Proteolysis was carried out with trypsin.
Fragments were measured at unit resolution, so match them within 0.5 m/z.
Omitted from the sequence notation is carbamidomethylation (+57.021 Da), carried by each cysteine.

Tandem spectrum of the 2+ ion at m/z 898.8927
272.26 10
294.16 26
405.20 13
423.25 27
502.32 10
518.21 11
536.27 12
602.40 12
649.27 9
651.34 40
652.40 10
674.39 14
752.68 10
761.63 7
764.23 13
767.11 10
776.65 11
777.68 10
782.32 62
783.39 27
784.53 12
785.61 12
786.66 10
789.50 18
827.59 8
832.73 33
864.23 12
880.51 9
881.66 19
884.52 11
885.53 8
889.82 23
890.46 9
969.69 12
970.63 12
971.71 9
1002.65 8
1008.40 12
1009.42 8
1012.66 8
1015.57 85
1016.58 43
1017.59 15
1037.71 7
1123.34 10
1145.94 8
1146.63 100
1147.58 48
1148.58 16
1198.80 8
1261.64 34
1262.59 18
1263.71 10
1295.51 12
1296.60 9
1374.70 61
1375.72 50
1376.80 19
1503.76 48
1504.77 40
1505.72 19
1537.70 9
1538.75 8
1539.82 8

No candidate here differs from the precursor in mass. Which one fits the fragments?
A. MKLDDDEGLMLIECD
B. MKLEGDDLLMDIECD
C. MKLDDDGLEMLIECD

The peptide is MKLEGDDLLMDIECD (B).

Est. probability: 0.99
Matched peaks:
| m/z | ion |
|---|---|
| 294.16 | y2 |
| 405.20 | y3-H2O |
| 423.25 | y3 |
| 502.32 | b4 |
| 518.21 | y4-H2O |
| 536.27 | y4 |
| 651.34 | y5 |
| 652.40 | y5 isotope |
| 674.39 | b6 |
| 764.23 | y6-H2O |
| 782.32 | y6 |
| 783.39 | y6 isotope |
| 789.50 | b7 |
| 832.73 | b14++ |
| 884.52 | b8-H2O |
| 889.82 | prec-H2O++ |
| 1008.40 | y8 |
| 1009.42 | y8 isotope |
| 1015.57 | b9 |
| 1016.58 | b9 isotope |
| 1146.63 | b10 |
| 1147.58 | b10 isotope |
| 1261.64 | b11 |
| 1262.59 | b11 isotope |
| 1295.51 | y11 |
| 1296.60 | y11 isotope |
| 1374.70 | b12 |
| 1375.72 | b12 isotope |
| 1503.76 | b13 |
| 1504.77 | b13 isotope |
| 1537.70 | y13 |
| 1538.75 | y13 isotope |